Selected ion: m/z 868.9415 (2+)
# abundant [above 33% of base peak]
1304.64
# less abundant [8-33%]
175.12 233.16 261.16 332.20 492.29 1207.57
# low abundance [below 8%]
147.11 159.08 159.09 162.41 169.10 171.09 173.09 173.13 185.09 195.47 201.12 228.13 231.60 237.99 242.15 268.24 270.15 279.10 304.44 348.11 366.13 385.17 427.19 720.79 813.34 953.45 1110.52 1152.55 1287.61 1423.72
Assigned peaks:
175.12  y1 +R
492.29  y4 +AVF
1207.57  y11
1304.64  y12 +P
261.16  b2 +FL
332.20  b3 +A
1287.61  y12-NH3
233.16  a2
173.09  internal AT
270.15  internal ATP
Candidate sequences:
1. FLATPPNGNFADAVFR | 90%
Modifications: none | Calculated mass: 1735.8682 Da | Precursor mass error: +0.1 ppm | Intensity explained: 68% | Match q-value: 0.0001 | Species: Homo sapiens | Precursor neutral mass: 1735.868 Da

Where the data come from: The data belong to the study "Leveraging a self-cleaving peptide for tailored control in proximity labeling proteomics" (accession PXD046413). The sample is from Homo sapiens. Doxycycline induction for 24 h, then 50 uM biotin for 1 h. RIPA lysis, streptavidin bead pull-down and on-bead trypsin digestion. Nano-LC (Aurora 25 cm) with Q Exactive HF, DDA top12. Sample conditions: material: cells; extract: streptavidin pull-down of biotinylated proteins. Protein cleavage by trypsin. For these measurements the instrument was Q Exactive HF. These are deconvoluted peaks, so an ion of higher charge, the precursor included, can appear at its 1+ m/z.